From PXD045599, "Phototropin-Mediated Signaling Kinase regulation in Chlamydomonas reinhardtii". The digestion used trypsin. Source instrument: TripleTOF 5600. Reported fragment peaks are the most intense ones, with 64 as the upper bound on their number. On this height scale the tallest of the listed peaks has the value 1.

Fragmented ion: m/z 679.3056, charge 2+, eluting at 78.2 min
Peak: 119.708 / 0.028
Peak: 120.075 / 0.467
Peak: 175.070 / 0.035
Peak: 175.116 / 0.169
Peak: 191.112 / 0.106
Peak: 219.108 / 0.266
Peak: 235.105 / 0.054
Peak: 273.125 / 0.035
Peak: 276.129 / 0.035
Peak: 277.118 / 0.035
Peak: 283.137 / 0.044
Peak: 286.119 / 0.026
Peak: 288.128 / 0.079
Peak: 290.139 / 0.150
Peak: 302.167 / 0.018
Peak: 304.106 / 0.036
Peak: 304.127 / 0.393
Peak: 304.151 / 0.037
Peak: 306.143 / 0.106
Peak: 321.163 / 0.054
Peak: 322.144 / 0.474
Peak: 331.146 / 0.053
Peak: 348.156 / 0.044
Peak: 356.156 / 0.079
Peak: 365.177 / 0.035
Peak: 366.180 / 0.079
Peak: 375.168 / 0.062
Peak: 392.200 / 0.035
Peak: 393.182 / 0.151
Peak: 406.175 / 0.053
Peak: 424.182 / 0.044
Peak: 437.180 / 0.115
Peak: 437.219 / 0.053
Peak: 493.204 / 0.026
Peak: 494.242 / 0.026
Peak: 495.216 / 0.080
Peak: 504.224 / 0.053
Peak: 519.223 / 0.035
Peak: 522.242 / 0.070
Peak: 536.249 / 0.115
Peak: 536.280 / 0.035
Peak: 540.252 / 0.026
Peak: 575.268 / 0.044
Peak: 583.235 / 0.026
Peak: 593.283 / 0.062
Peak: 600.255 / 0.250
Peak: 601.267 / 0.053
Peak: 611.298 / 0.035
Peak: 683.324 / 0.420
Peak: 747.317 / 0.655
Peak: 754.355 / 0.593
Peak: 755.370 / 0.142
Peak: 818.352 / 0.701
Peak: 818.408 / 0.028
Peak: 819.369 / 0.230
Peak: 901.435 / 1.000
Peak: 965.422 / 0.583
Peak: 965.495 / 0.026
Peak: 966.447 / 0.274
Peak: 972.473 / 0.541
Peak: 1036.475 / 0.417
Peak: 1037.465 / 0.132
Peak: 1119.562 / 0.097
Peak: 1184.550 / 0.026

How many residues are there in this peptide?
11 amino acid residues.

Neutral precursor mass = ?
1356.597 Da, from (m/z − 1.00728) × 2.

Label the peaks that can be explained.
y6: 818.352
y5: 747.317
y6-CH4SO: 754.355
y7: 965.422
b3: 322.144
y8: 1036.475
b3-H2O: 304.127
y4: 600.255
y1: 175.116
b4: 393.182
y4-CH4SO: 536.249
y3: 437.180
internal FAF: 366.180
b5-H2O: 522.242
b4-H2O: 375.168
b6-H2O: 593.283
internal FAFA: 437.219
b2: 175.070
y2-NH3: 273.125
b5: 540.252

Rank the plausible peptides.
SSFAFAFYM(ox)DR
Confidence: high
Also possible: none found

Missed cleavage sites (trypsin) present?
None.

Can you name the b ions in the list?
b2, b3, b4 and b5.

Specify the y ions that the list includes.
y1, y3, y4, y5, y6, y7 and y8.

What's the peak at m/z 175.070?
Identity of m/z 175.070: b2 - the first 2 residues (SS), charge 1+.